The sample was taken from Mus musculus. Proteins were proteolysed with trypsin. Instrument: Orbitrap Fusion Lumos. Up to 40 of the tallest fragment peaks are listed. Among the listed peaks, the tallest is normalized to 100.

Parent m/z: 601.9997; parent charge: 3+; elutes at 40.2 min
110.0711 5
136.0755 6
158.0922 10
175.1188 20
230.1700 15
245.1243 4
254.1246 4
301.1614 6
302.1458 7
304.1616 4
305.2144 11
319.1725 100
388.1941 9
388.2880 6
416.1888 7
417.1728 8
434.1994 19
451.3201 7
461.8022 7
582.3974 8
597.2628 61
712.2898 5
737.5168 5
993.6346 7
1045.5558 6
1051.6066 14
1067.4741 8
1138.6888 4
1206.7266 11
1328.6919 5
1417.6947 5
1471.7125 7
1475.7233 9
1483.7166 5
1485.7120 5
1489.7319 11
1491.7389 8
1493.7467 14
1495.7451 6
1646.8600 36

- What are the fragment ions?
  175.1188 [y1 +R]; 319.1725 [y3 +GS]; 434.1994 [y4 +D]; 597.2628 [y5 +Y]; 712.2898 [y6 +D]; 1067.4741 [y10]; 737.5168 [b1 +(+304.21)-K(+304.21)]; 461.8022 [b3 2+ +GQ]; 993.6346 [b4 +A]; 158.0922 [y1-NH3]; 245.1243 [y2-NH3]; 301.1614 [y3-H2O]; 302.1458 [y3-NH3]; 416.1888 [y4-H2O]; 417.1728 [y4-NH3]; 136.0755 [imm Y]; 305.2144 [whole tag]

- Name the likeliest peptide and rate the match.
  - (+304.21)-K(+304.21)GQAVDYDGSR [0.99]

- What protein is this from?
  Protein disulfide-isomerase A4 (Pdia4, P08003), residues 138 to 148.

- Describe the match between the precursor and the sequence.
  theoretical_mz=601.9997; error=0.0 ppm.

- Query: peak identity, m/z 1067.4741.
  m/z 1067.4741 corresponds to y10, i.e. the last 10 residues (GQAVDYDGSR), charge 1+.

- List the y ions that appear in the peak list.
  y1, y3, y4, y5, y6 and y10.